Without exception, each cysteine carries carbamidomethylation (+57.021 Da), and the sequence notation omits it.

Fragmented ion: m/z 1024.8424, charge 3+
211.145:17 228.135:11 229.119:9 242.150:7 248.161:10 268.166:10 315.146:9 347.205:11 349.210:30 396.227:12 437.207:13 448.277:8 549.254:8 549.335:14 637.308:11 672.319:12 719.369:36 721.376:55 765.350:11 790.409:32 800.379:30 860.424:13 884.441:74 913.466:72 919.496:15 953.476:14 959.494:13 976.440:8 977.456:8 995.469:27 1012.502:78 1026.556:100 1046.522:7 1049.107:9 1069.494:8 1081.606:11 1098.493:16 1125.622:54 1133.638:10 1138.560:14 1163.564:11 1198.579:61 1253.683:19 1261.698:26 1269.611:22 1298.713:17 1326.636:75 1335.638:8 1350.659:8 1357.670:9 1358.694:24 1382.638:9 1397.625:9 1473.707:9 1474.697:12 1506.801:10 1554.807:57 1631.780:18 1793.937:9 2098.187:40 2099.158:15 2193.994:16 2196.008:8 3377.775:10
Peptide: KEGEDLQIIVGASTGTFGAWQYGDTVTTK
Conf.: 99%
Formula: C136H210N34O47
Error: -1.1 ppm
Backbone bonds with an ion: 18 of 28
Species: Streptomyces rimosus
Peak labels: VGA internal = 228.135; DL internal = 229.119; LQ internal = 242.150; y(2)+ = 248.161; WQ internal = 315.146; y(3)+ = 349.210; y(4)+ = 448.277; y(5)+ = 549.335; b(6)+ = 672.319; y(7)+ = 721.376; b(7)+ = 800.379; y(8)+ = 884.441; b(8)+ = 913.466; y(9)-NH3+ = 995.469; y(9)+ = 1012.502; b(9)+ = 1026.556; b(10)+ = 1125.622; y(10)+ = 1198.579; b(12)+ = 1253.683; y(11)+ = 1269.611; y(12)+ = 1326.636; y(13)+ = 1473.707; y(15)+ = 1631.780

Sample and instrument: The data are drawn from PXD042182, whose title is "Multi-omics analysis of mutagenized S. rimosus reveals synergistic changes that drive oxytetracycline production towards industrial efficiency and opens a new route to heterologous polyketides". The sample material stems from Streptomyces rimosus subsp. rimosus. Sample details: material: cells. The protease used was trypsin. Data acquired on Q Exactive HF. These are deconvoluted peaks, so an ion of higher charge, the precursor included, can appear at its 1+ m/z.